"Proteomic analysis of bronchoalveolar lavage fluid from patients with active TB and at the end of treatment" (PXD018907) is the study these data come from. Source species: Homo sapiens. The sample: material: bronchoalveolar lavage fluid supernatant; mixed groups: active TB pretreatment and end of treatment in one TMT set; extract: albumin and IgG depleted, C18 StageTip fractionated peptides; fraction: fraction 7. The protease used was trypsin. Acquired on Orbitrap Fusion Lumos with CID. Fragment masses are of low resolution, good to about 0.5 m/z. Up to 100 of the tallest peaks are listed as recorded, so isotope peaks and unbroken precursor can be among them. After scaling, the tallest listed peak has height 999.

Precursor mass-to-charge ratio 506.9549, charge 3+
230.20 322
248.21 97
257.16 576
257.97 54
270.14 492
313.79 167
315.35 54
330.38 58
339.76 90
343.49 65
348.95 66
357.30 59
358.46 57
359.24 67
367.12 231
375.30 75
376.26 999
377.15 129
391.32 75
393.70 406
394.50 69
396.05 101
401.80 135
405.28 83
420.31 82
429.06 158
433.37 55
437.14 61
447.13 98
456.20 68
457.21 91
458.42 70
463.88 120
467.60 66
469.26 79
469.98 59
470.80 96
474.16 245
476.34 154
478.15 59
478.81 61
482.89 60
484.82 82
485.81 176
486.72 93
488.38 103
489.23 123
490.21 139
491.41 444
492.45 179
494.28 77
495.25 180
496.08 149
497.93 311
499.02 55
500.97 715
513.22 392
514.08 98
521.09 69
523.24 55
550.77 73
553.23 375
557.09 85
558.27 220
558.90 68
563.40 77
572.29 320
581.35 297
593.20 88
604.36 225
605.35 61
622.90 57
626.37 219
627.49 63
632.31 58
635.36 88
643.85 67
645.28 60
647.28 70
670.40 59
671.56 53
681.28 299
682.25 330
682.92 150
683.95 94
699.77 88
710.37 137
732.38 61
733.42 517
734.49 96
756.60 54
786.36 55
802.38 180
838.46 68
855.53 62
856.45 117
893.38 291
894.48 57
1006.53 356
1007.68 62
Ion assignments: 257.16 (y2 2+) | 313.79 (y3 2+) | 359.24 (y1-NH3) | 367.12 (b4 2+) | 376.26 (y1) | 393.70 (y4 2+) | 447.13 (b5 2+) | 491.41 (b2) | 492.45 (b2 iso1) | 500.97 (parent-H2O 3+) | 513.22 (y2) | 514.08 (y2 iso1) | 572.29 (b7 2+ or y7 2+) | 604.36 (b3) | 605.35 (b3 iso1) | 626.37 (y3) | 627.49 (y3 iso1) | 733.42 (b4) | 734.49 (b4 iso1) | 786.36 (y4) | 893.38 (b5) | 894.48 (b5 iso1) | 1006.53 (b6) | 1007.68 (b6 iso1)
Assignment: (tmt)-FNLEC(cam)LHK(tmt) [0.99]
Intensity explained: 43% | Precursor neutral mass: 1517.843 Da | Residues the ladder does not order: F1-N2